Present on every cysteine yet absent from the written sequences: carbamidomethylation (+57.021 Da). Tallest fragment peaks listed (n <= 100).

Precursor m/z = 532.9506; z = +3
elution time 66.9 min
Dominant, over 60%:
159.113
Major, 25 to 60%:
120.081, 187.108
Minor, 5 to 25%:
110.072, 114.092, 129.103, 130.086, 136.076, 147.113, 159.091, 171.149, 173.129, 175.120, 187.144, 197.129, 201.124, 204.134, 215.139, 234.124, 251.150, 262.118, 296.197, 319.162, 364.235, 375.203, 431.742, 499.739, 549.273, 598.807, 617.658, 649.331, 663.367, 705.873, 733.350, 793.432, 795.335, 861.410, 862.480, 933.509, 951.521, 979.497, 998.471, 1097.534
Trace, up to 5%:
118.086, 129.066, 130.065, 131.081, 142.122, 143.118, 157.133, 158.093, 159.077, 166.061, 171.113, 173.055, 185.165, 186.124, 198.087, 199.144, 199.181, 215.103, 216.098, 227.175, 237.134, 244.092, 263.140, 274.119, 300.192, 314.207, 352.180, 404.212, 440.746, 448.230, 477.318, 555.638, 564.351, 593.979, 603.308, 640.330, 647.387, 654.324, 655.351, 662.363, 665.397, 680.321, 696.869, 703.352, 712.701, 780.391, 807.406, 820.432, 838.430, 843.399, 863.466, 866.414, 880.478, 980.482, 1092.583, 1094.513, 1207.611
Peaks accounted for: 147.113 (y1 +K), 204.134 (y2 +G), 319.162 (y3 +N(+0.98)), 733.350 (y6 +DWL), 861.410 (y7 +Q), 998.471 (y8 +H), 499.739 (y8(2+)), 1097.534 (y9 +V), 549.273 (y9(2+)), 598.807 (y10(2+) +V), 649.331 (y11(2+) +T), 705.873 (y12(2+) +L), 187.108 (b2 +SV), 300.192 (b3 +L), 129.103 (y1-18), 130.086 (y1-17), 186.124 (y2-18), 843.399 (y7-18), 640.330 (y11-18(2+)), 696.869 (y12-18(2+)), 159.113 (a2), 171.149 (int(VV-28)), 173.055 (int(N(+0.98)G)), 173.129 (int(TV-28)), 187.144 (int(LT-28)), 197.129 (int(LT-18)), 199.144 (int(VV)), 201.124 (int(TV)), 215.139 (int(LT)), 216.098 (int(QD-28)), 237.134 (int(VH)), 244.092 (int(QD)), 296.197 (int(VLT-18)), 314.207 (int(VLT)), 110.072 (immonium H), 159.091 (immonium W)
Best match: SVLTVVHQDWLN(+0.98)GK - 99%
Modified residues: deamidation on N12
Chemical formula: C72H113N19O22
Share of listed intensity explained: 58%
Backbone bonds with an ion: 10 of 13
Taxon: Homo sapiens
Neutral mass: 1595.830 Da

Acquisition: Taxon: Homo sapiens. Conditions of this sample: material: lung tissue; clinical group: adjacent non-malignant lung tissue; method: nanoLC-MS/MS, Q Exactive Plus, data-dependent, label-free. Fragmentation | HCD.